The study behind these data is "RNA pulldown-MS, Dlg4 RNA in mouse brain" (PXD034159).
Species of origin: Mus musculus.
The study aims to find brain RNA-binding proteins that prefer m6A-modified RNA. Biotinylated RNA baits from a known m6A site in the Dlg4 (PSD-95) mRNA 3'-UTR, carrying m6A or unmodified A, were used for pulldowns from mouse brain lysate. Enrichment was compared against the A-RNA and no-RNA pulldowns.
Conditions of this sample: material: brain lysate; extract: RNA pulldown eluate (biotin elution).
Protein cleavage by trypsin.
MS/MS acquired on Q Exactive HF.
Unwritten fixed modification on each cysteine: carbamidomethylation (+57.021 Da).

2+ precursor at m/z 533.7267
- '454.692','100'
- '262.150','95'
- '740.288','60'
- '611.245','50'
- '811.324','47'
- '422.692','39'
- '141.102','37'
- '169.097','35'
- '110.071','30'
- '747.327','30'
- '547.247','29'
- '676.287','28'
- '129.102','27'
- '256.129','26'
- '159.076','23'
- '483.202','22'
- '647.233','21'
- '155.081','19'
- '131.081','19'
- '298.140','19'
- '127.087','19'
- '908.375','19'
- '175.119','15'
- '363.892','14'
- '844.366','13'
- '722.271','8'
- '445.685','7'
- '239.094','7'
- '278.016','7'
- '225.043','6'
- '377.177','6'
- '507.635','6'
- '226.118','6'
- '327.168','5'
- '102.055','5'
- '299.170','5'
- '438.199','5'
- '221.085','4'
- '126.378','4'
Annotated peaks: immonium E (102.055); int. GP-CO (127.087); a2 (131.081); int. PA-CO (141.102); int. GP (155.081); b2 (159.076); int. PA (169.097); y1 (175.119); int. GPA (226.118); b3 (256.129); y2 (262.150); int. PAE (298.140); a4 (299.170); b4 (327.168); y3 (377.177); y8-CH4SO²⁺ (422.692); b5-H2O (438.199); y8-H2O²⁺ (445.685); y8²⁺ (454.692); y9²⁺ (483.202); y5-CH4SO (547.247); y5 (611.245); int. PAESM[+15.9949]D (647.233); y6-CH4SO (676.287); y6-H2O (722.271); y6 (740.288); y7-CH4SO (747.327); y7 (811.324); y8 (908.375)
Ranked matches:
1. TGPAESM[+15.9949]DSR, probability 99%
Modified residues: oxidation on M7; Elemental formula: C40H67N13O19S; Intensity explained: 87%; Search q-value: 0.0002; Protein match: Signal-induced proliferation-associated 1-like protein 1 (Sipa1l1, Q8C0T5); Organism: Mus musculus; Measured neutral mass: 1065.439 Da